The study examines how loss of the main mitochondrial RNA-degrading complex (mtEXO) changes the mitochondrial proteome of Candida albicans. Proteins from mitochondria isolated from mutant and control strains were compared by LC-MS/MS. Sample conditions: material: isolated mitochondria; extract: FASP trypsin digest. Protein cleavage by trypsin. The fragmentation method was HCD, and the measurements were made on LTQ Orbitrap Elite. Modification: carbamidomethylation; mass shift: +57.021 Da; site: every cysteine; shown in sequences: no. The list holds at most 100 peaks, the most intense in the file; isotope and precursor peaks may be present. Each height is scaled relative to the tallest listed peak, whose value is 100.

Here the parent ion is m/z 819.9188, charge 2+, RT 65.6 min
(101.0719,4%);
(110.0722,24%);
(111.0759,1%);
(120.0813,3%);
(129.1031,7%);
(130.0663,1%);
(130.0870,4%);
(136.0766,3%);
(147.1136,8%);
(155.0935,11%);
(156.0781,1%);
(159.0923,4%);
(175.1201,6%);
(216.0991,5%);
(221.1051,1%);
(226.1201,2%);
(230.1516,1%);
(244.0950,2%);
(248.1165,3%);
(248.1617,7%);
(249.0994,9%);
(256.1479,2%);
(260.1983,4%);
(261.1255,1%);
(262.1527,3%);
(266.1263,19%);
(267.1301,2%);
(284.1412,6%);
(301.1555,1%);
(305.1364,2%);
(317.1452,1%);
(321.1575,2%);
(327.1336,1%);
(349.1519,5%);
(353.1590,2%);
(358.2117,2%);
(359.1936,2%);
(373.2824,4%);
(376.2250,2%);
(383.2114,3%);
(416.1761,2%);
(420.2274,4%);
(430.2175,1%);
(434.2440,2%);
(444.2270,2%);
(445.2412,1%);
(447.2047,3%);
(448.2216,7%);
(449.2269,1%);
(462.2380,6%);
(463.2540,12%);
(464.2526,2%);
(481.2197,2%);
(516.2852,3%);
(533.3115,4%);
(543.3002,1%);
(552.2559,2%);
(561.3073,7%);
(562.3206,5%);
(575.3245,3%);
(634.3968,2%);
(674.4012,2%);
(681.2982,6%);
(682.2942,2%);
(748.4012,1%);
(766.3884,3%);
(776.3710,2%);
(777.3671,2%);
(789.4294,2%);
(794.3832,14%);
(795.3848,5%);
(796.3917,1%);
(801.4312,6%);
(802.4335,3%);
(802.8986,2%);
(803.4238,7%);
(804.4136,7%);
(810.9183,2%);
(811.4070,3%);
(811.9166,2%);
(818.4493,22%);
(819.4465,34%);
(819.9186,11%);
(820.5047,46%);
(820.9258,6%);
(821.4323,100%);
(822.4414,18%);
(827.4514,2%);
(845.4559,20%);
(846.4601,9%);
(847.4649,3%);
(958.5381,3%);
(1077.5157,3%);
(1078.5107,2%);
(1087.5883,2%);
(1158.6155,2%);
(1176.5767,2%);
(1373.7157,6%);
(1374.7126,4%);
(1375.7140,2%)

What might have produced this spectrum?
HQSQAEIPWVSQTK
Confidence: very high, 99%

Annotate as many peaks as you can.
110.07 → immonium H
845.46 → y(7)
266.13 → b(2)
794.38 → b(7)
463.25 → y(4)
819.92 → p^2+
846.46 → y(7) isotope
249.10 → b(2)-NH3
147.11 → y(1)
248.16 → y(2)
129.10 → y(1)-H2O
1373.72 → y(12)
284.14 → int. PW
681.30 → b(6)
795.38 → b(7) isotope
562.32 → y(5)
216.10 → int. QS
1374.71 → y(12) isotope
130.09 → y(1)-NH3
101.07 → immonium Q
159.09 → immonium W
847.46 → y(7) 2nd isotope
766.39 → a(7)
383.21 → int. PWV
248.12 → b(2)-H2O
811.41 → p-NH3^2+
1077.52 → b(9)
958.54 → y(8)
353.16 → b(3)
267.13 → b(2) isotope
256.15 → int. PW-CO
1158.62 → y(10)
464.25 → y(4) isotope
552.26 → b(5)
481.22 → b(4)
1087.59 → y(9)
376.23 → y(3)
359.19 → y(3)-NH3
1176.58 → b(10)
1375.71 → y(12) 2nd isotope
358.21 → y(3)-H2O
810.92 → p-H2O^2+
776.37 → b(7)-H2O
1078.51 → b(9) isotope
827.45 → y(7)-H2O
445.24 → y(4)-H2O
111.08 → immonium H isotope
796.39 → b(7) 2nd isotope
748.40 → y(6)
317.15 → int. SQT
230.15 → y(2)-H2O

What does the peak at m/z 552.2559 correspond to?
The peak at m/z 552.2559 is b(5): the first 5 residues (HQSQA), charge 1+.

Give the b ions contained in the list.
b2, b3, b4, b5, b6, b7, b9 and b10.

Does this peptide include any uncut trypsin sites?
It has none.